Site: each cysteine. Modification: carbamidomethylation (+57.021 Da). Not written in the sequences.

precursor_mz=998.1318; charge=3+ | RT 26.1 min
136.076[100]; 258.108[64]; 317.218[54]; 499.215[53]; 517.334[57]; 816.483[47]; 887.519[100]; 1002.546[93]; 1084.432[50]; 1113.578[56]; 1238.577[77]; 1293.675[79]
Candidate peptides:
- AGETSAPYEHAAQGDDVYQDAGEISLGIK (probable)
Modified residues: none
Monoisotopic mass: 2991.3734 Da
Explained intensity: 94%
Order not shown by the fragments: A1-E3, T4-A6, P7-V17, Y18-Q19, G22-I24, S25-L26, G27-K29
Ions assigned: Imm-Y (136.08); y9 (887.52); y10 (1002.55); y12 (1293.68); y23 2+ (1238.58); b3 (258.11); y5 (517.33); y11-NH3 (1113.58); y3 (317.22); b6-H2O (499.22); y8 (816.48)

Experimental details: Conditions of this sample: material: biological traces on historical clothing; extract: SDS-PAGE single band, trypsin digest. The proteins had been digested by trypsin. MS/MS acquired on Orbitrap Astral.